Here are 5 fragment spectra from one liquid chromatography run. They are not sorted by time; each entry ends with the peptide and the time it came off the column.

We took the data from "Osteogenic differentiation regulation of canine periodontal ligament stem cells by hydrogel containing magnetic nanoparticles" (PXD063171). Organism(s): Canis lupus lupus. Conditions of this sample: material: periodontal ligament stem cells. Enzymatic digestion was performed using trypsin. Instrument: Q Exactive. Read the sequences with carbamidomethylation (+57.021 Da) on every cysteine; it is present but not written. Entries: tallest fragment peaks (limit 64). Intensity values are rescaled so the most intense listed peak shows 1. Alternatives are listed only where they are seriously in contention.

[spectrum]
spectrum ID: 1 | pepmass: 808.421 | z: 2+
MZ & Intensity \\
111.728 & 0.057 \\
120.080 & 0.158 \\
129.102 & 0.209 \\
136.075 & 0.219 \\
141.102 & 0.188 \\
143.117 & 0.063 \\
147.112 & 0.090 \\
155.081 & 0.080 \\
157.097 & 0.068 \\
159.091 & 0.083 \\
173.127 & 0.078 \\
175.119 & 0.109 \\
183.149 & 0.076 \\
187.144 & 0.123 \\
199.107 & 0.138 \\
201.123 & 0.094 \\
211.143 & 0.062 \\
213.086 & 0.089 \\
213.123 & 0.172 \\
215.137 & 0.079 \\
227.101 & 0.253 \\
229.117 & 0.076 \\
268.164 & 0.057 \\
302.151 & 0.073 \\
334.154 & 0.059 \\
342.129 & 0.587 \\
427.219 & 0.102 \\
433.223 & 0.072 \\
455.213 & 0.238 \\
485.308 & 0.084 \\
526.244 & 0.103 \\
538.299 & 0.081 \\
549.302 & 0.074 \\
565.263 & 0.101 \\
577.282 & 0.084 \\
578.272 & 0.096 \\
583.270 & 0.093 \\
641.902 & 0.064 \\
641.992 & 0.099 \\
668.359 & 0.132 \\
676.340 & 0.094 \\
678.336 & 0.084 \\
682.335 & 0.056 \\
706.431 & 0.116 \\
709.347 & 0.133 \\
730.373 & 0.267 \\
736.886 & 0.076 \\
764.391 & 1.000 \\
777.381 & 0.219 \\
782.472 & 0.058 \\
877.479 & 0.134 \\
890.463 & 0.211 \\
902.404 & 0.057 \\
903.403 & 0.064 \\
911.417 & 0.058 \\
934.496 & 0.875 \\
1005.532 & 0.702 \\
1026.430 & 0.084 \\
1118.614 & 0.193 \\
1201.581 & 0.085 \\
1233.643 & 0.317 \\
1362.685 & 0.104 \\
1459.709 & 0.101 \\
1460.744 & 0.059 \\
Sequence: GVPEDLAGLPEYLSR
Reliability: almost certain, 99%
Alternatives: none
Assigned peaks: 129.102 = a2; 136.075 = imm(Y); 157.097 = b2; 173.127 = int(LS-28); 175.119 = y1; 183.149 = int(LP-28); 199.107 = int(PE-28); 201.123 = int(LS); 211.143 = int(LP); 227.101 = int(PE); 229.117 = int(DL); 268.164 = int(GLP); 342.129 = int(PED); 455.213 = int(PEDL); 538.299 = y4; 583.270 = int(PEDLAG); 682.335 = b7; 730.373 = y13^2+; 764.391 = y6; 877.479 = y7; 934.496 = y8; 1005.532 = y9; 1118.614 = y10; 1233.643 = y11; 1362.685 = y12
Recorded at 49.1 min

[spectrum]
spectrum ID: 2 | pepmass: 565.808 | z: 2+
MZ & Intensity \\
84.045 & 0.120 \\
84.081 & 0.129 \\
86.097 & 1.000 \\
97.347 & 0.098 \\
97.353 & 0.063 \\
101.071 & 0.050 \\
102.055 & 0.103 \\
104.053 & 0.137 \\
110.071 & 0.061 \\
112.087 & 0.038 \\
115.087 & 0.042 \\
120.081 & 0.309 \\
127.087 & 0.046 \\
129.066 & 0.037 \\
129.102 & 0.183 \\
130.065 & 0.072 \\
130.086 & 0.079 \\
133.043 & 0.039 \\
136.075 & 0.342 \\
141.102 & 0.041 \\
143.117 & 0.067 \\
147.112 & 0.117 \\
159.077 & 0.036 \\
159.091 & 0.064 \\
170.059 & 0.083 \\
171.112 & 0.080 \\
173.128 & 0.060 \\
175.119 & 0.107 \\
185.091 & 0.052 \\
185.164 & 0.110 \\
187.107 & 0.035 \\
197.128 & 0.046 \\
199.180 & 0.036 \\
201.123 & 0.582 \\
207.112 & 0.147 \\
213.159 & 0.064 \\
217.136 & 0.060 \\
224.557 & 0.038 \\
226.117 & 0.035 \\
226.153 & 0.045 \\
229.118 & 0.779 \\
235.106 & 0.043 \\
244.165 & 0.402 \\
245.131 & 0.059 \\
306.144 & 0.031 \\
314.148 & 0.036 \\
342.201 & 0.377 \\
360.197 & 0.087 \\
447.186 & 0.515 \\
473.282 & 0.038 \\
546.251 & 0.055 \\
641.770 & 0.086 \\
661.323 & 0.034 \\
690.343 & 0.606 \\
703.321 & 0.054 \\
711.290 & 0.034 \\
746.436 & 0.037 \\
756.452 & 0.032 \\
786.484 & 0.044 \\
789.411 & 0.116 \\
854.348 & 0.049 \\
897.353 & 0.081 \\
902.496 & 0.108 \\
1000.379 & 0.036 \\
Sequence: DILVPSFDPK
Reliability: almost certain, 99%
Alternatives: none
Assigned peaks: 84.081 = imm(K-17); 86.097 = imm(L/I); 120.081 = imm(F); 129.102 = y1-18; 130.086 = y1-17; 147.112 = y1; 185.091 = int(PS); 185.164 = int(LV-28); 197.128 = int(VP); 201.123 = a2; 207.112 = int(SF-28); 213.159 = int(LV); 226.153 = y2-18; 229.118 = b2; 235.106 = int(SF); 244.165 = y2; 342.201 = b3; 447.186 = int(PSFD); 690.343 = y6; 789.411 = y7; 902.496 = y8
Recorded at 34.4 min

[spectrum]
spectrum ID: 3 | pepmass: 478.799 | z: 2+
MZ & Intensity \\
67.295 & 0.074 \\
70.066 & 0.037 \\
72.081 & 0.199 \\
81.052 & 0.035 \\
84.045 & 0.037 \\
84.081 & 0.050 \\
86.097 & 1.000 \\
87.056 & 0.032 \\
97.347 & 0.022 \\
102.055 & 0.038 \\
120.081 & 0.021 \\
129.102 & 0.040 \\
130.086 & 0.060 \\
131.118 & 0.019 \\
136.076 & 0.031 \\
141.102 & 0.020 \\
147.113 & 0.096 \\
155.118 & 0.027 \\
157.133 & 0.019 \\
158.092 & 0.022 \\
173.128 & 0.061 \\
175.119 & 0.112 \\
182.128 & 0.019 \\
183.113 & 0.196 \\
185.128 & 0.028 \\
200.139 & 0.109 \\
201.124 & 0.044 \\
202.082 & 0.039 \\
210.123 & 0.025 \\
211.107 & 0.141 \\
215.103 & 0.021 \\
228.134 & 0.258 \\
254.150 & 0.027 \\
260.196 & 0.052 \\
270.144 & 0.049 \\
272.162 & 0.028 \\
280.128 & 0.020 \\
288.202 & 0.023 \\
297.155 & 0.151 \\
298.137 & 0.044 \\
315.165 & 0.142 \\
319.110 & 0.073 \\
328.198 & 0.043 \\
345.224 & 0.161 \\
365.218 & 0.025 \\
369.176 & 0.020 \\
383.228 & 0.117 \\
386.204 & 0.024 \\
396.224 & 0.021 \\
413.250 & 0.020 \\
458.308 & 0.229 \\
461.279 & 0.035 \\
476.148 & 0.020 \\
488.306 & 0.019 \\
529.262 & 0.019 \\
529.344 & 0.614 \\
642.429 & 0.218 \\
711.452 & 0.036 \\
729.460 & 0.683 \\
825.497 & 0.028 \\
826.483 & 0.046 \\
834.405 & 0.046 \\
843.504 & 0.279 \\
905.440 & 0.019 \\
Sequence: LNSLAIGLR
Reliability: almost certain, 99%
Alternatives: none
Assigned peaks: 86.097 = imm(L/I); 87.056 = imm(N); 157.133 = int(LA-28); 158.092 = y1-17; 173.128 = int(SL-28); 175.119 = y1; 183.113 = int(SL-18); 185.128 = int(LA); 200.139 = a2; 201.124 = int(SL); 202.082 = int(NS); 210.123 = b2-18; 211.107 = b2-17; 228.134 = b2; 254.150 = int(SLA-18); 272.162 = int(SLA); 288.202 = y2; 297.155 = b3-18; 298.137 = b3-17; 315.165 = b3; 328.198 = y3-17; 345.224 = y3; 386.204 = int(NSLA); 413.250 = y8-18^2+; 458.308 = y4; 529.344 = y5; 642.429 = y6; 711.452 = y7-18; 729.460 = y7; 825.497 = y8-18; 826.483 = y8-17; 843.504 = y8
Recorded at 18.9 min

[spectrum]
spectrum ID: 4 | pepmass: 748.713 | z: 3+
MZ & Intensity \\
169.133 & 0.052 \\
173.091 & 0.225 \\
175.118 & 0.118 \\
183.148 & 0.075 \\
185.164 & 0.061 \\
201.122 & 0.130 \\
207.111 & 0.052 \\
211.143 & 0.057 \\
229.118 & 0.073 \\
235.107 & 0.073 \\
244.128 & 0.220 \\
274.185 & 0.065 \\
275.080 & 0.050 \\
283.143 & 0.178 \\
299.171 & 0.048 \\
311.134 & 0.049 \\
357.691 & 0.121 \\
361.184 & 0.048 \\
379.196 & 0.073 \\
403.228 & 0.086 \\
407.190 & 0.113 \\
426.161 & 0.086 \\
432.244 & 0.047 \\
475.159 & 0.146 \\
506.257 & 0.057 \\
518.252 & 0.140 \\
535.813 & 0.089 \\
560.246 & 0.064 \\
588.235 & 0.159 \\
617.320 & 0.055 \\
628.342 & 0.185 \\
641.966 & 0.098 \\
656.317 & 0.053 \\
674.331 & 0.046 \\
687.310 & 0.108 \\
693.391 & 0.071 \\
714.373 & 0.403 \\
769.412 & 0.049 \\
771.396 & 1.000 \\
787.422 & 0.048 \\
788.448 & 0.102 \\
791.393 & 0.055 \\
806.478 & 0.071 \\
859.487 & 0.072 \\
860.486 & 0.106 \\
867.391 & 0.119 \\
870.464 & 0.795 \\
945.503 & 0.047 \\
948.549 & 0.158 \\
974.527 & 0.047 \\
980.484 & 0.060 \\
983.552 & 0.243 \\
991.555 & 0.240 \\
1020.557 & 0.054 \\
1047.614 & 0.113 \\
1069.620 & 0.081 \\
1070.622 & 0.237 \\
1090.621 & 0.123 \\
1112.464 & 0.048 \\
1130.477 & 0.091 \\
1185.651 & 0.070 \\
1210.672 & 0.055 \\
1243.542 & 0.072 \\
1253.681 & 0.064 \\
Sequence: GGCEAIVDTGTSLIVGPVDEVR
Reliability: almost certain, 99%
Alternatives: none
Assigned peaks: 175.118 = y1; 201.122 = int(SL); 229.118 = int(EV); 274.185 = y2; 275.080 = b3; 357.691 = y6^2+; 403.228 = y3; 475.159 = b5; 518.252 = y4; 560.246 = a6; 588.235 = b6; 617.320 = y5; 687.310 = b7; 714.373 = y6; 771.396 = y7; 870.464 = y8; 983.552 = y9; 1130.477 = b12-18; 1243.542 = b13-18
Recorded at 49.8 min

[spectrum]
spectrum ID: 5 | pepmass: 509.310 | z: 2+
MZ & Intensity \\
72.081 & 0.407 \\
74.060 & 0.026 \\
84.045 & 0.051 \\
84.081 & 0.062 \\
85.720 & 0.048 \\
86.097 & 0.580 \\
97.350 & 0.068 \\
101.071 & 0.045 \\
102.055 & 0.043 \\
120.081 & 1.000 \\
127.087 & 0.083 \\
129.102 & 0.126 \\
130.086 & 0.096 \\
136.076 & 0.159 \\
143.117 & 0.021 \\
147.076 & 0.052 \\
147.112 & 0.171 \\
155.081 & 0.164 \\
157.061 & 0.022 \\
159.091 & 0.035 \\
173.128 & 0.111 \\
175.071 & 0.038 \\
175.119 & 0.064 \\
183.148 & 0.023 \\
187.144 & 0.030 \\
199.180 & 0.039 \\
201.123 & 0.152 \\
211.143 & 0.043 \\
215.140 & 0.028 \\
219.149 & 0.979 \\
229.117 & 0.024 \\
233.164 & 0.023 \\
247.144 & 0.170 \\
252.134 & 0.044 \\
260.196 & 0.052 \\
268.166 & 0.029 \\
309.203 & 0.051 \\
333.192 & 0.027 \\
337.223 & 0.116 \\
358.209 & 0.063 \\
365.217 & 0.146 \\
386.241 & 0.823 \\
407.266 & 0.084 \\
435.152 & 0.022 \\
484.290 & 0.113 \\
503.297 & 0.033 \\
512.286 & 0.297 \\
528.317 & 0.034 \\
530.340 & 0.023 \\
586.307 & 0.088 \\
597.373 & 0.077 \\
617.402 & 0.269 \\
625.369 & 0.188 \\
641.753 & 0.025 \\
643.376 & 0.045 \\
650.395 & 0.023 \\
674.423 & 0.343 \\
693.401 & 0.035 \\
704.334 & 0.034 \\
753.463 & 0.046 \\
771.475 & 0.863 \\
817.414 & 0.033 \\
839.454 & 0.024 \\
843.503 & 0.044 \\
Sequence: FVPGPLFLK
Reliability: almost certain, 99%
Alternatives: none
Assigned peaks: 72.081 = imm(V); 84.081 = imm(K-17); 86.097 = imm(L/I); 120.081 = imm(F); 127.087 = int(PG-28); 129.102 = y1-18; 130.086 = y1-17; 147.112 = y1; 155.081 = int(PG); 183.148 = int(PL-28); 211.143 = int(PL); 219.149 = a2; 247.144 = b2; 252.134 = int(PGP); 260.196 = y2; 268.166 = int(GPL); 309.203 = y5^2+; 358.209 = int(PLF); 365.217 = int(PGPL); 386.241 = y7^2+; 407.266 = y3; 512.286 = int(PGPLF); 617.402 = y5; 625.369 = int(PGPLFL); 674.423 = y6; 771.475 = y7
Recorded at 36.1 min